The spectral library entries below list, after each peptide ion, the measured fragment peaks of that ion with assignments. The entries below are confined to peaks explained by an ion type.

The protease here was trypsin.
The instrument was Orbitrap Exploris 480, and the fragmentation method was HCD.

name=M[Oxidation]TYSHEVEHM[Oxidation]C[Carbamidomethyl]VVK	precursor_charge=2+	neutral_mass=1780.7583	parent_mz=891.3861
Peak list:
129.102[9] y(1)-H2O
147.113[7] y(1)
246.181[8] y(2)
249.090[10] b(2)
505.281[5] y(4)
642.296[5] y(10) 2+
652.320[4] y(5)
685.814[5] y(11) 2+
719.262[8] b(11) 2+
767.345[5] y(12) 2+
767.845[7] y(12) 2+ 13C
768.796[14] b(12) 2+
789.376[7] y(6)
818.347[13] b(13) 2+
859.388[100] parent-CH4SO 2+
864.351[4] b(7)
882.383[13] parent-H2O 2+
918.420[7] y(7)
993.398[6] b(8)
1017.480[8] y(8)
1146.526[8] y(9)
1283.596[5] y(10)
1370.630[5] y(11)
END
Probability correct: 99%

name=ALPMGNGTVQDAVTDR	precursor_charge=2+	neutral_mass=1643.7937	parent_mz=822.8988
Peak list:
157.133[10] a(2)
175.119[14] y(1)
185.128[7] b(2)
282.180[5] b(3)
290.145[6] y(2)
391.194[12] y(3)
400.163[4] int PMGN
561.299[10] y(5)
676.325[6] y(6)
721.837[10] y(14)-H2O 2+
722.334[18] y(14)-NH3 2+
730.841[100] y(14) 2+
804.384[10] y(7)
814.398[8] parent-NH3 2+
903.454[9] y(8)
1004.497[5] y(9)
1061.522[15] y(10)
1175.566[5] y(11)
1232.589[21] y(12)
1363.625[6] y(13)
1460.674[9] y(14)
END
Probability correct: 90%